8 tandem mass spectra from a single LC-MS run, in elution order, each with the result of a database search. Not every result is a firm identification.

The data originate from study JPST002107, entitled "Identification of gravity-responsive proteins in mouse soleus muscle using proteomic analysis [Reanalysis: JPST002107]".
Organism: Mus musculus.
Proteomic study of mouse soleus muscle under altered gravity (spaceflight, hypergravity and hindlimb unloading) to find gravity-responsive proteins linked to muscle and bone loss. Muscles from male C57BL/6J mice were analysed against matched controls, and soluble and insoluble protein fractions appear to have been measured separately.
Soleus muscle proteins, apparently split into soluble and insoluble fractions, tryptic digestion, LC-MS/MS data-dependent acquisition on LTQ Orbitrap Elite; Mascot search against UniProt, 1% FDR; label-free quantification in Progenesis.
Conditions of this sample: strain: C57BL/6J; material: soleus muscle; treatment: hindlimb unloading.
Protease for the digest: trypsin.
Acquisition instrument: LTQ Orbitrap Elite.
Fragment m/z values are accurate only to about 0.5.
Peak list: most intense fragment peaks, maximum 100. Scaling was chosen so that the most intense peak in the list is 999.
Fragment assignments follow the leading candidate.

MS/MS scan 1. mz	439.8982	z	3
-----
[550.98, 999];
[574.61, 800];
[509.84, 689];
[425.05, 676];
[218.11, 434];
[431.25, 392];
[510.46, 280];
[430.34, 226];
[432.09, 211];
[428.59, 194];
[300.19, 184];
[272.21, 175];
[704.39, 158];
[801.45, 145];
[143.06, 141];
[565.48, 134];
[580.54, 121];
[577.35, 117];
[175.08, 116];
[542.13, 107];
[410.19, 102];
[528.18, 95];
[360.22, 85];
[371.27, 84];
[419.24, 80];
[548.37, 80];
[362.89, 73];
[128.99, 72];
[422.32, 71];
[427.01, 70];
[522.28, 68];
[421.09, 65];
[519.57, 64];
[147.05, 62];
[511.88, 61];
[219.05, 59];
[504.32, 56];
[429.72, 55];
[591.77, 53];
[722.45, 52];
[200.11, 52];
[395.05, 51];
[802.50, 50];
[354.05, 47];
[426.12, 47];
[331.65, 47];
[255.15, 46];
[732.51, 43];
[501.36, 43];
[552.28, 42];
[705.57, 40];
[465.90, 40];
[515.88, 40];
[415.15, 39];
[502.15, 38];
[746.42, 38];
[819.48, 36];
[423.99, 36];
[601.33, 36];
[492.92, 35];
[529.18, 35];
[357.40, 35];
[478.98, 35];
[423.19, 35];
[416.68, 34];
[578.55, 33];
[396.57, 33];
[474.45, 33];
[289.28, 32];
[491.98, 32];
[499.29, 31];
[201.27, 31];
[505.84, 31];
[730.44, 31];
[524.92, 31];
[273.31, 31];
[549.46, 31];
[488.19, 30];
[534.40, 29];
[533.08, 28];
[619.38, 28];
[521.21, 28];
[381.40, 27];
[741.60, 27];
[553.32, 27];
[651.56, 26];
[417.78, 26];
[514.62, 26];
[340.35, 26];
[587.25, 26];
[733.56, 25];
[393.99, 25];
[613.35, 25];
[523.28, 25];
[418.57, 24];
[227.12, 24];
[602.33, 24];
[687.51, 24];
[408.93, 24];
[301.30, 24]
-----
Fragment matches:
y_1 +K	147.05
y_2 +A	218.11
y_5 +PFD	577.35
y_7 +NK	819.48
y_7^2	410.19
y_9^2 +AQ	509.84
y_10^2 +E	574.61
b_2 +[+57.0215]-IE	300.19
b_4 +AQ	499.29
b_5 +N	613.35
b_9^2	550.98
y_7-H2O	801.45
y_10-H2O^2	565.48
a_1	143.06
a_2	272.21
b_3 or b_6^2	371.27
y_5 iso1	578.55
y_7-H2O iso1	802.50
Call: [+57.0215]-IEAQNKPFDAK - fair, 70%

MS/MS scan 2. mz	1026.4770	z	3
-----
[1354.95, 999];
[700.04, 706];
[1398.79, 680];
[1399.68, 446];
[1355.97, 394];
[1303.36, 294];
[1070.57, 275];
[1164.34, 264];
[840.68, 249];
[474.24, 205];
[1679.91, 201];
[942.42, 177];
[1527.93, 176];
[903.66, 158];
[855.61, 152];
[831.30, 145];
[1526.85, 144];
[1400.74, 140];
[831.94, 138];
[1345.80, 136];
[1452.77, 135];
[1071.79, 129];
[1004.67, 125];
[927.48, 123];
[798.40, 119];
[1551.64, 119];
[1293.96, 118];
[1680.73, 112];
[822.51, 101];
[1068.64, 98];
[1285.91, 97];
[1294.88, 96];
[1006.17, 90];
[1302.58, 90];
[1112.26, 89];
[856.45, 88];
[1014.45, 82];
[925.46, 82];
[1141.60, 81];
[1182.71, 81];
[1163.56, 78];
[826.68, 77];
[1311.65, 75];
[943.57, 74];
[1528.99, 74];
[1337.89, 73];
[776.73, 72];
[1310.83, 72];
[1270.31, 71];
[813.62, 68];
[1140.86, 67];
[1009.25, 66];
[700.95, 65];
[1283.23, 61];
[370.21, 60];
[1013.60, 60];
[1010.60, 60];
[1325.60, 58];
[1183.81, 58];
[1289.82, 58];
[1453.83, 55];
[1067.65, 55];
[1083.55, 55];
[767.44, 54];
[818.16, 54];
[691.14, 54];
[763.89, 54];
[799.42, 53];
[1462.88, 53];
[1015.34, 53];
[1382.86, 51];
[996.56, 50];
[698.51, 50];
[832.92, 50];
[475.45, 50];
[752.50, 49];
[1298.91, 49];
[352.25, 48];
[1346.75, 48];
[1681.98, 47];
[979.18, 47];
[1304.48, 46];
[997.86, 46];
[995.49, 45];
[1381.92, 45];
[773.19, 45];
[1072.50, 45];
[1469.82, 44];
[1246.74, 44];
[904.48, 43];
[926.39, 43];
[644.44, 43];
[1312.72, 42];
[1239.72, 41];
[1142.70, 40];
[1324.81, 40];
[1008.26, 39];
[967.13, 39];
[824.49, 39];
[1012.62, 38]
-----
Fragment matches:
y_4	474.24
y_6 +GL	644.44
y_8 +PG	798.40
y_9 +G	855.61
y_10 +S	942.42
y_11 +A	1013.60
y_12 +G	1070.57
y_13 +A	1141.60
y_15 +GS	1285.91
y_16 +P[+15.9949]	1398.79
y_16^2	700.04
y_17 +A	1469.82
y_18 +G	1526.85
y_18^2	763.89
y_19^2 +V	813.62
y_24^2	1006.17
y_31^2	1354.95
y_31^3	903.66
y_32^3 +A	927.48
b_5	370.21
b_12	1067.65
b_15 +GEA	1324.81
b_18 +GAV	1551.64
b_20 +GA	1679.91
b_20^2	840.68
b_24^2	1004.67
b_26^2 +GA	1068.64
b_27^2 +S	1112.26
b_28^2 +G	1140.86
b_32^2	1302.58
y_31-H2O^2	1345.80
b_5-H2O	352.25
b_32-H2O^2	1293.96
b_22^2 or y_10-NH3	925.46
y_8 iso1	799.42
y_9 iso1	856.45
y_10 iso1	943.57
y_13 iso1	1142.70
y_16 iso1	1399.68
b_20 iso1	1680.73
Call: GPSGAP[+15.9949]GP[+15.9949]DGNKGEAGAVGAP[+15.9949]GSAGASGPGGLP[+15.9949]GER - speculative, 35%

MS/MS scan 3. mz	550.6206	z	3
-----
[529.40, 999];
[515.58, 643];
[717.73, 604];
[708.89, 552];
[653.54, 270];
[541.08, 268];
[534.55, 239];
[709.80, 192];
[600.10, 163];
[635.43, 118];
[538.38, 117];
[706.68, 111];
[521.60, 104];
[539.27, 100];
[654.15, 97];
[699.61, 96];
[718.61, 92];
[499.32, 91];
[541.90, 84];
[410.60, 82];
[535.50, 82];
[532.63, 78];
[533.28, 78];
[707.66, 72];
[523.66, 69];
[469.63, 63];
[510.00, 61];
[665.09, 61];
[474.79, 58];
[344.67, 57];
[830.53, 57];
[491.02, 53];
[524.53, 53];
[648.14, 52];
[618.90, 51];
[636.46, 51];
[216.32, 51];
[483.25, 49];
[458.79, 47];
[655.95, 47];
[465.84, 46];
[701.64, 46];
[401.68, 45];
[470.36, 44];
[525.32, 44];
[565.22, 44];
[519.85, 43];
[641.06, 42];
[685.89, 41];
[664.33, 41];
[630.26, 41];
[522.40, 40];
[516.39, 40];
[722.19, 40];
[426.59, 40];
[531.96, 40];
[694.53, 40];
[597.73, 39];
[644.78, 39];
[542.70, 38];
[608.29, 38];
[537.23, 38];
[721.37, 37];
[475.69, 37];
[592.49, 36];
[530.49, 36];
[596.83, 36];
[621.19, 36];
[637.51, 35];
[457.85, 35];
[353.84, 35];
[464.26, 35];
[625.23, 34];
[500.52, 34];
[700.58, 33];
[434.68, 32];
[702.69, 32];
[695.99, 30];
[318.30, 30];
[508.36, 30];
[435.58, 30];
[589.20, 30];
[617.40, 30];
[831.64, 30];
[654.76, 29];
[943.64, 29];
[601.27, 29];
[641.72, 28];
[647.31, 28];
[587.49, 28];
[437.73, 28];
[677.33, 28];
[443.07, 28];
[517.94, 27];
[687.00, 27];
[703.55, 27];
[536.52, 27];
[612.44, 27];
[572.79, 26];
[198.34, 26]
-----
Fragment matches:
y_4	534.55
y_5 +T	635.43
y_6 +A	706.68
y_7^2 +L	410.60
y_11^2	653.54
y_12^2 +Q[+0.9840]	717.73
b_2 +SK	216.32
b_5 +Q[+0.9840]LE	587.49
y_4 iso1	535.50
y_5 iso1	636.46
Call: SKQ[+0.9840]LEDELATMQKK - good, 85%; or SKQLEDELATMQKK with an M+1 precursor - speculative, 5%
Molecular formula: C69H120N18O26S
Intensity explained: 20%
Bond coverage: 7 of 13

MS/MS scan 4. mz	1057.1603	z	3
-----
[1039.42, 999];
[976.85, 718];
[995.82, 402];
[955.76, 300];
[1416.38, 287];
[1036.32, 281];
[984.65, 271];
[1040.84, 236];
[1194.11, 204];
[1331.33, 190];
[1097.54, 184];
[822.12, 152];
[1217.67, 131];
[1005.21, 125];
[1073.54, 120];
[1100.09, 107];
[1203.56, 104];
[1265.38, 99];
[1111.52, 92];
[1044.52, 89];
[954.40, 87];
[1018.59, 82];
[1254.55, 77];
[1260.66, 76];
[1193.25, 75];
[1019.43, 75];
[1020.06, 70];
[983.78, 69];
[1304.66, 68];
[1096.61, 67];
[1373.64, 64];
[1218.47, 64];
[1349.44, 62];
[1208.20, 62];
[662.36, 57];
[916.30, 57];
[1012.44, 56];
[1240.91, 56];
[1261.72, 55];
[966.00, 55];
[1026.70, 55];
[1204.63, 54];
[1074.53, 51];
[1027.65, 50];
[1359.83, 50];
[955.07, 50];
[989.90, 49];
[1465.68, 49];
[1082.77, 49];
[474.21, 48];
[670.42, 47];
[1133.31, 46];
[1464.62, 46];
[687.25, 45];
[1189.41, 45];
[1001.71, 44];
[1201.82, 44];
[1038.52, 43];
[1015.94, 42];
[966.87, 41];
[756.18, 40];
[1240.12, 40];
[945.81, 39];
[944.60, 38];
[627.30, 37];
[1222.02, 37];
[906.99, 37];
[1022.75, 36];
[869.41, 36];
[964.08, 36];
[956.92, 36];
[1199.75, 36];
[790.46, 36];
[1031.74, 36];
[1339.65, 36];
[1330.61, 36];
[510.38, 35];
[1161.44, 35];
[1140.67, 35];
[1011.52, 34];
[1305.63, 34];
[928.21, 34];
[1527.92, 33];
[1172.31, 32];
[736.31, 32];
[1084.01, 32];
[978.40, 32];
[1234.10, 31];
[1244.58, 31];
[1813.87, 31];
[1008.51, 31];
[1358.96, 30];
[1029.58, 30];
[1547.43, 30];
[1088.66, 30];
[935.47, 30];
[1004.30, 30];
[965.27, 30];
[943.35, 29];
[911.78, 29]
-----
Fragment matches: nothing assigned
Call: no confident match

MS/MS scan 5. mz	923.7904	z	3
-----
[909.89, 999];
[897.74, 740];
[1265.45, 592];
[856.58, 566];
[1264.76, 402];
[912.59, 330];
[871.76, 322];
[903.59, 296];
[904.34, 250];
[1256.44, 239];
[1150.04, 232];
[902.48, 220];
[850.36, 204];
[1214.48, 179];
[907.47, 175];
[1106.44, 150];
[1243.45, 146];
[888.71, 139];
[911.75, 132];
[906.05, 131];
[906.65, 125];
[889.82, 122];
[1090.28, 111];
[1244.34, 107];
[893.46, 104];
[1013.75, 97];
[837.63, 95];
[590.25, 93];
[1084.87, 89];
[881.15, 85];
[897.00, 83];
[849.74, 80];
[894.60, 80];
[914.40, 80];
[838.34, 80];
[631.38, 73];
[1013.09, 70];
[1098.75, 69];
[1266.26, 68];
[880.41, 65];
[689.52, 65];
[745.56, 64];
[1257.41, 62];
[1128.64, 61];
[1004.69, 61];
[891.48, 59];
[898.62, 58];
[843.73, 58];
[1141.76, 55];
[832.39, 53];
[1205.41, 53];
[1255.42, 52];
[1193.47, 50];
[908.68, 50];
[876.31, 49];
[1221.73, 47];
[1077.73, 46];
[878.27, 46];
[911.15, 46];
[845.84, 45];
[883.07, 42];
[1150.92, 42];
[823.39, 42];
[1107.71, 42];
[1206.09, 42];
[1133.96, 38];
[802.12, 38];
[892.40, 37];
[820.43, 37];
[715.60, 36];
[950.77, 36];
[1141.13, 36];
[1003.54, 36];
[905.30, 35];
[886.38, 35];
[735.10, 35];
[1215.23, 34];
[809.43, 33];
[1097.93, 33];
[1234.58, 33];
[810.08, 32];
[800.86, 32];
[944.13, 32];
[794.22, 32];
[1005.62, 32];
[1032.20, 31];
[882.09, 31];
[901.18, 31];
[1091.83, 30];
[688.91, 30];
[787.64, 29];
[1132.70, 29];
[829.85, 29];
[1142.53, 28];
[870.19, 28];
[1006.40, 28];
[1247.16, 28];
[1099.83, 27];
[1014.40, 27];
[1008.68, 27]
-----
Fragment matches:
y_5	590.25
y_10	1132.70
y_19^2	1106.44
y_20^2 +S	1150.04
y_21^2 +E	1214.48
y_22^2 +T	1264.76
Call: LQTESGEYSRQ[+0.9840]LDEKDSLVSQLSR - fair, 75%; or LQTESGEYSR[+0.9840]QLDEKDSLVSQLSR - speculative, 15%

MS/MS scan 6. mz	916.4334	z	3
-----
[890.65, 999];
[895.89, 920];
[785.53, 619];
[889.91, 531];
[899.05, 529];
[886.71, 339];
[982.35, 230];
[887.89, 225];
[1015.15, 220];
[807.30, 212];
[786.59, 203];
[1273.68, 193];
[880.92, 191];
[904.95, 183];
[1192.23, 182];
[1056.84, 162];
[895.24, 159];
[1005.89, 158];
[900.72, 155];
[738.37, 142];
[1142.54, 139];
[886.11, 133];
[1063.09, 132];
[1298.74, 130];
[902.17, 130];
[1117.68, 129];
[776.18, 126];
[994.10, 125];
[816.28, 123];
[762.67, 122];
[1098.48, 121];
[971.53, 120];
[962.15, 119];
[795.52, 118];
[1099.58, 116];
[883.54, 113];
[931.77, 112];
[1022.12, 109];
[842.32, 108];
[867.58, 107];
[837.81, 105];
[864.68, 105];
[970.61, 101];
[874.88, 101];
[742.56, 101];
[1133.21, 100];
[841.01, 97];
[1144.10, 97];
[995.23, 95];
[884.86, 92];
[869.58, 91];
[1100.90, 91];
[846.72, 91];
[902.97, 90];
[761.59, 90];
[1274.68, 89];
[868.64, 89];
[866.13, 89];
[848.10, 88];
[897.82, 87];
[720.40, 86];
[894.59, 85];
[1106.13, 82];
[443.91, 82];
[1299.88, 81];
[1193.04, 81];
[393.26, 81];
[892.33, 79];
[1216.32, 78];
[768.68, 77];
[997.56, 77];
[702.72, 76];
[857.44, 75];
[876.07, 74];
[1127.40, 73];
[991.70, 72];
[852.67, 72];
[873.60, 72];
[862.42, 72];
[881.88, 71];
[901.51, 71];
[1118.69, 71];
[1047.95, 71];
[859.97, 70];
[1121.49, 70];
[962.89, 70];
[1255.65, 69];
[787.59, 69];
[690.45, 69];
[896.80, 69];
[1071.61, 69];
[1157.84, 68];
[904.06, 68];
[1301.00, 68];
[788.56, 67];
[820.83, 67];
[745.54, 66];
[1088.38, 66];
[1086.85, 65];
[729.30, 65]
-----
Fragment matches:
y_6	785.53
y_7 +T	886.71
y_9 +GL	1056.84
y_10 +T	1157.84
y_13^2 +SET	738.37
y_15^2 +GV	816.28
y_16^2 +F	889.91
b_6	720.40
b_8 +SY	970.61
b_9 +F	1117.68
b_11 +GV	1273.68
b_13^2 +SE	745.54
b_15^2 +TT	846.72
b_16^2 +G	874.88
b_17^2 +L	931.77
b_18^2 +T	982.35
b_20^2 +PD	1088.38
y_7-NH3	869.58
b_11-H2O	1255.65
b_7 or y_15-H2O^2	807.30
y_6 iso1	786.59
y_7 iso1	887.89
b_9 iso1	1118.69
b_11 iso1	1274.68
Call: STEEC[+57.0215]LSYFGVSETTGLTPDQVK[+43.0058]R - tentative, 40%

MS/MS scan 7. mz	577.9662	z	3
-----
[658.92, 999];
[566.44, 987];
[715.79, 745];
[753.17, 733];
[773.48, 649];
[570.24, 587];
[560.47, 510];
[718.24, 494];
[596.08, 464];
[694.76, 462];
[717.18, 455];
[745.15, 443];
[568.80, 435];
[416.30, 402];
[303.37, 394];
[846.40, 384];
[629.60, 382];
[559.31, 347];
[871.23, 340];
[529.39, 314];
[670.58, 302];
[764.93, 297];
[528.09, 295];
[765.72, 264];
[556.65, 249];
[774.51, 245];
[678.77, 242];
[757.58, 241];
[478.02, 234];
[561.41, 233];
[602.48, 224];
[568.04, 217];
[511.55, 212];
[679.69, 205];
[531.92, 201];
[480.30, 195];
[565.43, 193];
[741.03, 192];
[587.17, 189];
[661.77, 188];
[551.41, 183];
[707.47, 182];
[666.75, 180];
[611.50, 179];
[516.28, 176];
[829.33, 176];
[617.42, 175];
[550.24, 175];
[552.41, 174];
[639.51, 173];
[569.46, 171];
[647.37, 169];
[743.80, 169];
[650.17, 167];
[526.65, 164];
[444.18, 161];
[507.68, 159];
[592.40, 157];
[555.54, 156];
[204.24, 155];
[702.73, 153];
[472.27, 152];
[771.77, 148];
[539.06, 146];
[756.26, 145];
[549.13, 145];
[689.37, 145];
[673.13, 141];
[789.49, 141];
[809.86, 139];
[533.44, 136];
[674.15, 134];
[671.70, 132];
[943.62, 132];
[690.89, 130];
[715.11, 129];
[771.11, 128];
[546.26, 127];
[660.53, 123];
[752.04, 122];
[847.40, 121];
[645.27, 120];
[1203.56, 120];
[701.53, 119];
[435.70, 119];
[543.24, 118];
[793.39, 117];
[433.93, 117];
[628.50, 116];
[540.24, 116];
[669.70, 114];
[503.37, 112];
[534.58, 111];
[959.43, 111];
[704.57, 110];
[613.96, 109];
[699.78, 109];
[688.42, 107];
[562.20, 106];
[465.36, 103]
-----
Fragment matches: nothing assigned
Call: no peptide assigned

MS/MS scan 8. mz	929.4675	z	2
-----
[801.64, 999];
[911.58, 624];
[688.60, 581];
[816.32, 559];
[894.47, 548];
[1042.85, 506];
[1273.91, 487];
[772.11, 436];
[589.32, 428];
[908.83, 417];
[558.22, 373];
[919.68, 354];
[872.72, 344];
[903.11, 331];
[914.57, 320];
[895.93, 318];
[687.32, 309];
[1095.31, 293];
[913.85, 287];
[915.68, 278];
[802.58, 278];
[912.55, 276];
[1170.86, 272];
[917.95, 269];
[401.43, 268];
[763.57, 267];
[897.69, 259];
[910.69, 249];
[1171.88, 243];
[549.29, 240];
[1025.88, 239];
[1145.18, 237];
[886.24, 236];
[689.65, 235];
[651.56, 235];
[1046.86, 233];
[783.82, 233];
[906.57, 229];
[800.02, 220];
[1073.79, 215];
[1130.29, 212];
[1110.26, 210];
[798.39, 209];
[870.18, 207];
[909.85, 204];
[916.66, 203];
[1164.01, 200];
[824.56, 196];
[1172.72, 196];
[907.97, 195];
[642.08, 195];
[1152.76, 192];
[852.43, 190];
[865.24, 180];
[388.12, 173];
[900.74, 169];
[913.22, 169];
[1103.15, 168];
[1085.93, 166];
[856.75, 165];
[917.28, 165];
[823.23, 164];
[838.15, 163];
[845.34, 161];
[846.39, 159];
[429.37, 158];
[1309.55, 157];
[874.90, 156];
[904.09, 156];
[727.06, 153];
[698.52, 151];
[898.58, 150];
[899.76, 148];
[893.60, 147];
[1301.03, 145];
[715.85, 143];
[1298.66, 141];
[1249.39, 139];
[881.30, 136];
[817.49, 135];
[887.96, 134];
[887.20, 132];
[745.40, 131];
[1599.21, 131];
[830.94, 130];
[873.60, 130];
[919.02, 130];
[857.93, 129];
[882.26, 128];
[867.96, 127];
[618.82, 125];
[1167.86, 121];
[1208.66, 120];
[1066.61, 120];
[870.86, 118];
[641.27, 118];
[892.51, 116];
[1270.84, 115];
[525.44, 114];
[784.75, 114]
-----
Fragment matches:
y_5	589.32
y_6 +V	688.60
y_7 +I	801.64
y_9 +LK	1042.85
y_11 +EE	1301.03
y_13^2 +LE	772.11
b_4	429.37
b_5 +E	558.22
b_6 +E	687.32
b_7 +E	816.32
b_7-H2O	798.39
y_6 iso1	689.65
y_7 iso1	802.58
b_7 iso1	817.49
Call: C[+39.9949]GDLEEELKIVTNNLK - good, 90%
Intensity explained: 23%
Bond coverage: 8 of 15
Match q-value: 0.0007